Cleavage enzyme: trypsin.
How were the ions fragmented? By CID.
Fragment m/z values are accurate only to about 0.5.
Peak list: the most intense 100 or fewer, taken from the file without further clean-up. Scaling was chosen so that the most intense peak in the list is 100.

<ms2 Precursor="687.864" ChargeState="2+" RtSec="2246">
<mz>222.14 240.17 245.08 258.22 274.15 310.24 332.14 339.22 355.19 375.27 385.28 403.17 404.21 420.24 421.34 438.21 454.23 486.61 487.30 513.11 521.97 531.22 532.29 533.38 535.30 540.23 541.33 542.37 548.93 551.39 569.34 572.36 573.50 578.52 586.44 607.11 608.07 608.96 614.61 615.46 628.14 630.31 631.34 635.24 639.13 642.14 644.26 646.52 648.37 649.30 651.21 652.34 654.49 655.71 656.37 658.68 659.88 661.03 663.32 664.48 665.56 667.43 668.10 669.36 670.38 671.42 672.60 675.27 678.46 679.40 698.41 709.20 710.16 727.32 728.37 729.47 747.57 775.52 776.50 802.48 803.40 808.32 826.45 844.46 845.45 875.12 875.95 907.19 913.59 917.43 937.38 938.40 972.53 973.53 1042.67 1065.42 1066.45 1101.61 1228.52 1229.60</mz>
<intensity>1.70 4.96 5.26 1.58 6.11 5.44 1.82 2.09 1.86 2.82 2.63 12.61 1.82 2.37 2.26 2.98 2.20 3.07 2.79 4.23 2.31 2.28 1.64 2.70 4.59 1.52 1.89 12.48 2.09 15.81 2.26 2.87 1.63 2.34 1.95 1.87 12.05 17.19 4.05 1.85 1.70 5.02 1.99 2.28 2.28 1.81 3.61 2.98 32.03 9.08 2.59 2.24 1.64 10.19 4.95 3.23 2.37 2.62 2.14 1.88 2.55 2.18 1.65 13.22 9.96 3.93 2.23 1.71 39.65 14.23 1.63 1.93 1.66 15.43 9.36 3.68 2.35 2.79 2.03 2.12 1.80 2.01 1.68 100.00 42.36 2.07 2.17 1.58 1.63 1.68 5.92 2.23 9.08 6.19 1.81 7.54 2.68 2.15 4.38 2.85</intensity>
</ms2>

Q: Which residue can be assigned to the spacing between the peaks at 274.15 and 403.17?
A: The interval measures 129.02 and matches glutamate (E), residue mass 129.04.

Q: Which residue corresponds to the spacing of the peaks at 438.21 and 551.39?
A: The step is 113.18; leucine or isoleucine (L/I) has residue mass 113.08 and matches it.

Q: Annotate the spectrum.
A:
y2: 310.24
y3: 438.21
y4: 551.39
y5: 648.37
y7: 844.46
y8: 972.53
y9: 1101.61
y10 2+: 608.96
b3: 274.15
b4: 403.17
b5: 531.22
b7: 727.32
b9: 937.38
b10: 1065.42
b11: 1228.52
y3-H2O: 420.24
y5-H2O: 630.31
y9-H2O 2+: 542.37
b5-H2O: 513.11
a4: 375.27
parent-H2O 2+: 678.46
b4 M+1: 404.21
y5 M+1: 649.30
b7 M+1: 728.37
y7 M+1: 845.45
b9 M+1: 938.40
y8 M+1: 973.53
b10 M+1: 1066.45
b11 M+1: 1229.60

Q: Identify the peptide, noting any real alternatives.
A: SADEKPVPIQYK
Confidence: high

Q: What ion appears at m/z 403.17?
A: m/z 403.17 is due to b4, that is, the first 4 residues (SADE), charge 1+.

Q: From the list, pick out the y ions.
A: y2, y3, y4, y5, y7, y8, y9 and y10.

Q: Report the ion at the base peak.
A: The ion at m/z 844.46 is y7, corresponding to the last 7 residues (PVPIQYK), charge 1+.

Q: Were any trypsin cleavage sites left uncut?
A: No missed sites.